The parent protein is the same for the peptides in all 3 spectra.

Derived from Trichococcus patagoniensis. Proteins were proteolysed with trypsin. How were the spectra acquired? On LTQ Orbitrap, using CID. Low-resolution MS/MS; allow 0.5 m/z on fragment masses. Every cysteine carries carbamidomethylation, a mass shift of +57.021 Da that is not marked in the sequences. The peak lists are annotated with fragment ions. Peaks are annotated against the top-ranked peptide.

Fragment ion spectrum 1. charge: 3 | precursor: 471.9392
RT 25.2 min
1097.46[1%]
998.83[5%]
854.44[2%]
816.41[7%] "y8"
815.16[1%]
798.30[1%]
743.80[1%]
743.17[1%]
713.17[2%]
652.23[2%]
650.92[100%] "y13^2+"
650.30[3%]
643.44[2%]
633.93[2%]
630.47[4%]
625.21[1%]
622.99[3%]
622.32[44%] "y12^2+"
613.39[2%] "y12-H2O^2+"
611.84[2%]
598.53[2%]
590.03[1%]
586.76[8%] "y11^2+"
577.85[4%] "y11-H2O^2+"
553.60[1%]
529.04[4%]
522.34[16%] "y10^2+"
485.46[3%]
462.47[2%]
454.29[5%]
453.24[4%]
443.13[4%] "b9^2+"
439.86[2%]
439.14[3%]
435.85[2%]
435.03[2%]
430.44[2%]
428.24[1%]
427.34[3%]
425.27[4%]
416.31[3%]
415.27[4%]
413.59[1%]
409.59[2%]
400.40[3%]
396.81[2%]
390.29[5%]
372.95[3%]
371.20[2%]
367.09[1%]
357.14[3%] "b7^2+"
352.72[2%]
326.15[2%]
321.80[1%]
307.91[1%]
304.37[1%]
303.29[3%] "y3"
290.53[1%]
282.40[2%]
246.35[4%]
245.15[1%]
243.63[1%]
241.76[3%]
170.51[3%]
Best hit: IGAEVKDGDILVGK, probability 0.99

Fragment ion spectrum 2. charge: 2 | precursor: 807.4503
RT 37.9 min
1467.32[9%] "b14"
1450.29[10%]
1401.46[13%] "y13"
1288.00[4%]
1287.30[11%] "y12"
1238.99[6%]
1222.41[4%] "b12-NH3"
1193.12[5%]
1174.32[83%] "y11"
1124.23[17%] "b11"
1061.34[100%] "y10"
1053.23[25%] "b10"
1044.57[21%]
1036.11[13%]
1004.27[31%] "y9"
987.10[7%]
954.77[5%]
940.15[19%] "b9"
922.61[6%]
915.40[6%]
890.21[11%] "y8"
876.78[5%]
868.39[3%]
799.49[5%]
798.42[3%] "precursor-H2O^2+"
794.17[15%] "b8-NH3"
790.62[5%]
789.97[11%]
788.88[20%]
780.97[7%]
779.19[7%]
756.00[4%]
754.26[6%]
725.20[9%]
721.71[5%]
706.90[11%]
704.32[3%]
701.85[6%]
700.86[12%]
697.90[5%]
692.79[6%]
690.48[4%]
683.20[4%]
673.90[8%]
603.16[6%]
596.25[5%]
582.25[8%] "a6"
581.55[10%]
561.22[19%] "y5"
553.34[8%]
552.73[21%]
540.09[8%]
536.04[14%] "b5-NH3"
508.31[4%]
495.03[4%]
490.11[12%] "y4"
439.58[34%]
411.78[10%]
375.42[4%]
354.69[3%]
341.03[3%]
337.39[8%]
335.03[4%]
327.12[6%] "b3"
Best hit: VINIIGNSEIADDIK, probability 0.99

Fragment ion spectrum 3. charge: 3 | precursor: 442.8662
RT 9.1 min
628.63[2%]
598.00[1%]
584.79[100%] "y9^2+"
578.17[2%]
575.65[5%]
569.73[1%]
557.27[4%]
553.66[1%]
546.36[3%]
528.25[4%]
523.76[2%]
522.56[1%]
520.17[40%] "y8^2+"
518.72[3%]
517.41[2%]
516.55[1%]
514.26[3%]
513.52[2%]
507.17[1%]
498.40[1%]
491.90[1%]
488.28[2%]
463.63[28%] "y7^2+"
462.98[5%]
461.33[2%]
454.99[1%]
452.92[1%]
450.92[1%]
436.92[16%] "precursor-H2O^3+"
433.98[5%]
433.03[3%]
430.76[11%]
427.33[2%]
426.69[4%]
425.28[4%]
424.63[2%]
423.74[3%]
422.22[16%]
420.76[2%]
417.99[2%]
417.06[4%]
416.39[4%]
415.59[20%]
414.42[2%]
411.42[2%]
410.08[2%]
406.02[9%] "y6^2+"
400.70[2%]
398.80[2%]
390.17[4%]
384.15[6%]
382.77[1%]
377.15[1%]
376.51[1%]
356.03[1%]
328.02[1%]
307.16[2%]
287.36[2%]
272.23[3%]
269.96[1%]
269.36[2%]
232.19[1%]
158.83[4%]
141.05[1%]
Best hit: GTELDRGM[Oxidation]M[Oxidation]ER, probability 0.99

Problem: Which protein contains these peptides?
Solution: DNA-directed RNA polymerase subunit beta (rpoB, A0A2T5IJE2).

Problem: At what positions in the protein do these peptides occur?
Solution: GTELDRGMMER (312-322), VINIIGNSEIADDIK (364-378), IGAEVKDGDILVGK (828-841).

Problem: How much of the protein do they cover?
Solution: 3%, that is 40 of 1175 residues.